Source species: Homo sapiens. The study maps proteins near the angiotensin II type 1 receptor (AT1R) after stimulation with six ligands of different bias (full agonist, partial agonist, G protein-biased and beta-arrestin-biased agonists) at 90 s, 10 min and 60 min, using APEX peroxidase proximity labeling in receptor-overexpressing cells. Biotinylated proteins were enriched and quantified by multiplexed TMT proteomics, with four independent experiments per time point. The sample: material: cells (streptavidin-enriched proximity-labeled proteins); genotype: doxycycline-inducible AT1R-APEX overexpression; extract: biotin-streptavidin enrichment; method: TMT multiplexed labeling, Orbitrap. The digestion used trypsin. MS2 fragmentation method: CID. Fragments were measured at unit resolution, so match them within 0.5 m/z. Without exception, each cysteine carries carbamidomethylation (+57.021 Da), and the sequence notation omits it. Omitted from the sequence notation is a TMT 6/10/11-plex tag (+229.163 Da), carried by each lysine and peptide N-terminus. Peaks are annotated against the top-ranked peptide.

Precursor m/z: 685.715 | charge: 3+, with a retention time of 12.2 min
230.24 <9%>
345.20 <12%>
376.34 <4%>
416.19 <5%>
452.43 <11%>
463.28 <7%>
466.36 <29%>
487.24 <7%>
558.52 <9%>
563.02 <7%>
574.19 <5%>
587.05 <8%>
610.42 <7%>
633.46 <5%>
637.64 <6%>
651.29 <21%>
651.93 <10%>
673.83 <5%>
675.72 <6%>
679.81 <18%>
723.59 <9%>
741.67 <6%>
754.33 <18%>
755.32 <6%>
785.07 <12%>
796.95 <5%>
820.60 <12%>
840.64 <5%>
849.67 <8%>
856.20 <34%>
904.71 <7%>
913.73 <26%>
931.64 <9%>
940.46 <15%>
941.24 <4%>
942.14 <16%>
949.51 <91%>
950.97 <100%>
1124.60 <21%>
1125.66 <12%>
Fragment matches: 376.34 y1 +K | 463.28 y2 +S | 610.42 y3 +F | 754.33 y5 +GS | 940.46 y7 +GE | 1124.60 y9 +PS | 563.02 y9^2 | 741.67 y10^2 +K | 785.07 y11^2 +S | 820.60 y12^2 +A | 856.20 y13^2 +A | 345.20 b1 +D | 416.19 b2 +A | 487.24 b3 +A | 574.19 b4 +S | 931.64 b5 +K | 466.36 b5^2 | 558.52 b7^2 +PS | 587.05 b8^2 +G | 651.29 b9^2 +E | 723.59 b11^2 +GS | 796.95 b12^2 +F | 840.64 b13^2 +S | 755.32 y5 iso1 | 1125.66 y9 iso1
Putative peptide: DAASKPSGEGSFSK
How sure: high
Other candidates: n/a
PTMs: only the fixed ones
Molecular formula: C81[13C]12H150N19[15N]3O29
Calculated monoisotopic mass: 2054.1253 Da
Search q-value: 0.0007
Organism: Homo sapiens
Precursor neutral mass: 2054.123 Da
Stretches of unproven order: P6-S7, G10-S11